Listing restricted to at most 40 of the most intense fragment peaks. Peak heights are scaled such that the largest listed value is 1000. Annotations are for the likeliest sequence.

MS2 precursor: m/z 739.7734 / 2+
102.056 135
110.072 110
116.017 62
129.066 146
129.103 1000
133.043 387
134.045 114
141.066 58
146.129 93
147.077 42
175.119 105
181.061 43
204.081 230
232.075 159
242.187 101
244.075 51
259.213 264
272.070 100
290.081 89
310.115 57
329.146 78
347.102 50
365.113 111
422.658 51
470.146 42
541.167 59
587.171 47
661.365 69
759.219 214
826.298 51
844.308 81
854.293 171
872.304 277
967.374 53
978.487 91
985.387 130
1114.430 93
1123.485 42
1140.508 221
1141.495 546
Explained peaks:
- 133.043: C(cam) immonium
- 872.304: b7
- 759.219: b6
- 854.293: b7-H2O
- 102.056: a1
- 985.387: b8
- 134.045: y1
- 365.113: y3
- 110.072: H immonium
- 272.070: b2-H2O
- 1114.430: b9
- 290.081: b2
- 844.308: a7
- 310.115: int(HGD)
- 967.374: b8-H2O
- 347.102: y3-H2O
- 587.171: b4
- 470.146: int(C(+57.02)HGD)
First choice: EC(+57.02)C(+57.02)HGDLLEC(+57.02)AD
Confidence in the match: 0.99
Modifications: carbamidomethylation on C2, carbamidomethylation on C3 and carbamidomethylation on C10; Formula: C56H87N17O24S3; Mass error: +3.4 ppm; Cleavages seen: 7 of 11; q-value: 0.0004; Neutral mass: 1477.532 Da; Order not fixed by the main ion series: E1-C2, C3-H4, G5-D6, C10-A11

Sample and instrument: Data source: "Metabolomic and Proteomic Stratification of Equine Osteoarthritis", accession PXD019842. The sample was obtained from Equus caballus. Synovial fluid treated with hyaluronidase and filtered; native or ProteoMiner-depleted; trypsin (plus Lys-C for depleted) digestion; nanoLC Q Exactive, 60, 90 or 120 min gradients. Proteolysis: trypsin. For these measurements the instrument was Q Exactive.